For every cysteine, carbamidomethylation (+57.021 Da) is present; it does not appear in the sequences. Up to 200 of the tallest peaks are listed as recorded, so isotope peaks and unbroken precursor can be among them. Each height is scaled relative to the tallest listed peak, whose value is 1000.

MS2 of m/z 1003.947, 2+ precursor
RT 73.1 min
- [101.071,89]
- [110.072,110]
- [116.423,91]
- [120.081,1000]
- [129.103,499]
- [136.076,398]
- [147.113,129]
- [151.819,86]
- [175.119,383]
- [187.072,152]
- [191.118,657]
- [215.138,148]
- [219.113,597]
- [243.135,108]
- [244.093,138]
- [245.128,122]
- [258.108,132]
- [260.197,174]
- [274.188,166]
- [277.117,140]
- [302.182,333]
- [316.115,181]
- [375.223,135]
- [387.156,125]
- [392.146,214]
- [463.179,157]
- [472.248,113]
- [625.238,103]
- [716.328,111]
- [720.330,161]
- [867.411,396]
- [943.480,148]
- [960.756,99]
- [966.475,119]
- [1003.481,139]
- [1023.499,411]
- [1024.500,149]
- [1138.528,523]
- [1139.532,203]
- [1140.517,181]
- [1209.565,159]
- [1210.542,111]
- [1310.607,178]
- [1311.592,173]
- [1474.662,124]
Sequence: AFEDAYTAN(+0.98)GVFTEDDLK (prob. 99%)
PTMs: deamidation on N9 | Monoisotopic mass: 2005.8793 Da | Matched intensity: 67% | Protein match: Transketolase-like pyrimidine-binding domain-containing protein (PTTT1_LOCUS10508, A0A8J9SH34) | Species: Phaeodactylum tricornutum | Measured neutral mass: 2005.879 Da | Stretches of unproven order: A1-F2, E3-D4, A5-Y6, F12-D15
Annotated peaks: 120.081 immonium F; 129.103 y1-H2O; 136.076 immonium Y; 147.113 y1; 187.072 internal DA; 191.118 a2; 219.113 b2; 244.093 internal AN(+0.98)G; 260.197 y2; 277.117 internal FE; 316.115 internal EDA; 375.223 y3; 392.146 internal FED; 463.179 b4; 867.411 y7; 966.475 y8; 1023.499 y9; 1024.500 y9 13C; 1138.528 y10; 1139.532 y10 13C; 1209.565 y11; 1310.607 y12

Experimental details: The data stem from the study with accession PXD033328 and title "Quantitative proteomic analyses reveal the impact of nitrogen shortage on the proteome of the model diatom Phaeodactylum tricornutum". Sample from Phaeodactylum tricornutum. Recorded for this sample: strain: Pt1 CCMP2561; material: cells; time: 7 days. Digestion of the proteins employed trypsin. Which instrument and fragmentation? Q Exactive HF and HCD.